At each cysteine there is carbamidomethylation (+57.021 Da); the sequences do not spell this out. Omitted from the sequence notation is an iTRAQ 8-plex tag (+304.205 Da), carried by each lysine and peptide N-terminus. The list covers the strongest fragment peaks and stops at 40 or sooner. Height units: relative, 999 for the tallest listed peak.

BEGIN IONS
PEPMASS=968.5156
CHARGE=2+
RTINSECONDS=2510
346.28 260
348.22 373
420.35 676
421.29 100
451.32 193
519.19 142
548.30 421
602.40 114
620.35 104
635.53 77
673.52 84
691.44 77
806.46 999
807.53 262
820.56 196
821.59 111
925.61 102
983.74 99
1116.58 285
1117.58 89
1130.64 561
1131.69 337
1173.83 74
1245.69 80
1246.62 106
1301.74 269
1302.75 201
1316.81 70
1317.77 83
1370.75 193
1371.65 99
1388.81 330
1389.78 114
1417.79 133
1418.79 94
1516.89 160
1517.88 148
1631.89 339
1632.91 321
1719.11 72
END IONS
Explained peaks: 451.32: y1, 548.30: y2, 635.53: y3, 820.56: y5, 983.74: y6, 1130.64: y7, 1245.69: y8, 1316.81: y9, 1417.79: y10, 1516.89: y11, 420.35: b1, 519.19: b2, 620.35: b3, 691.44: b4, 806.46: b5, 1116.58: b7, 1173.83: b8, 1301.74: b9, 1388.81: b10, 602.40: b3-H2O, 673.52: b4-H2O, 1370.75: b10-H2O, 925.61: a6, 421.29: b1 13C, 807.53: b5 13C, 821.59: y5 13C, 1117.58: b7 13C, 1131.69: y7 13C, 1302.75: b9 13C, 1389.78: b10 13C, 1418.79: y10 13C, 1517.88: y11 13C
Candidate sequences:
1. DVTADFYGQSPK: 0.99
Modifications: only the fixed ones
Formula: C73[13C]14H134N20[15N]2O27
Precursor error: -1.7 ppm
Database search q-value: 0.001
Protein match: Dipeptidyl peptidase 2 (Dpp7, Q9EPB1)
Protein positions: 214-225
Precursor neutral mass: 1935.017 Da
Stretches of unproven order: none

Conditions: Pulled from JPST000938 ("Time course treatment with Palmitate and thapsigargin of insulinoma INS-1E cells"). The sample analysed here came from Rattus rattus. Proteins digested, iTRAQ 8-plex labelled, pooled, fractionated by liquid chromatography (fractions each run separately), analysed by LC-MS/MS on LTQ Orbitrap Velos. The sample: material: INS-1E insulinoma cells; strain: INS-1E. The digestion used trypsin. Precursors were fragmented using CID; instrument: LTQ Orbitrap Velos. Low-resolution MS/MS; allow 0.5 m/z on fragment masses.